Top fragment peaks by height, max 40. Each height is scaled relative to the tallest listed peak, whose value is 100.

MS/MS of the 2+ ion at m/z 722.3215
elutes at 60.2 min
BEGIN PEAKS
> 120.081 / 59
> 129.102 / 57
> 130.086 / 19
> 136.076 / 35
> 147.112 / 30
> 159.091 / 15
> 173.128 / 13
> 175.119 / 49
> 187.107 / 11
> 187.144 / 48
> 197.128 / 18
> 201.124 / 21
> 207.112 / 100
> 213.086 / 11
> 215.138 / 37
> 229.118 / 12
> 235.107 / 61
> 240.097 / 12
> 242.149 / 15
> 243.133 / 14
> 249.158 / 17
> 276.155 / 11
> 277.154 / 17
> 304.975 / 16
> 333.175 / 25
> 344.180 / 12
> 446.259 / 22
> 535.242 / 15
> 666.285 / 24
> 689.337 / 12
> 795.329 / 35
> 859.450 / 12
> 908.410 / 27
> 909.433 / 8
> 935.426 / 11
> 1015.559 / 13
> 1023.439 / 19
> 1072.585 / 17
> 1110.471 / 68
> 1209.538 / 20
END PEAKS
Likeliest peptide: SFVSDIEMSSGER - firm
Molecular formula: C59H94N16O24S; Matched intensity: 55%; Bond coverage: 8 of 12; Organism: Mus musculus; Specificity: one end was not made by the enzyme; Stretches of unproven order: S1-F2, S9-E12
Fragment assignments:
BEGIN PEAKS
> 120.081 / 59 immonium F
> 129.102 / 57 ?
> 130.086 / 19 ?
> 136.076 / 35 ?
> 147.112 / 30 ?
> 159.091 / 15 ?
> 173.128 / 13 ?
> 175.119 / 49 y1
> 187.107 / 11 internal-VS
> 187.144 / 48 ?
> 197.128 / 18 ?
> 201.124 / 21 internal-DI-28
> 207.112 / 100 a2
> 213.086 / 11 ?
> 215.138 / 37 internal-IE-28
> 229.118 / 12 internal-DI
> 235.107 / 61 b2
> 240.097 / 12 ?
> 242.149 / 15 ?
> 243.133 / 14 internal-IE
> 249.158 / 17 ?
> 276.155 / 11 ?
> 277.154 / 17 ?
> 304.975 / 16 ?
> 333.175 / 25 ?
> 344.180 / 12 ?
> 446.259 / 22 ?
> 535.242 / 15 y5
> 666.285 / 24 y6
> 689.337 / 12 ?
> 795.329 / 35 y7
> 859.450 / 12 ?
> 908.410 / 27 y8
> 909.433 / 8 ?
> 935.426 / 11 ?
> 1015.559 / 13 ?
> 1023.439 / 19 y9
> 1072.585 / 17 ?
> 1110.471 / 68 y10
> 1209.538 / 20 y11
END PEAKS

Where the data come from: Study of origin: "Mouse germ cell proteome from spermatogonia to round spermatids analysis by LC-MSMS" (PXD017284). Source organism: Mus musculus. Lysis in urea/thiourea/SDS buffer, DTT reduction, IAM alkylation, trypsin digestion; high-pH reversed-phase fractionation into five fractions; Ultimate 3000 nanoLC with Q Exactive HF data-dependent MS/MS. Experimental condition: material: male germ cells; time: round spermatids; fraction: fraction 1. Protease used: trypsin. Spectra from Q Exactive HF, fragmentation method HCD.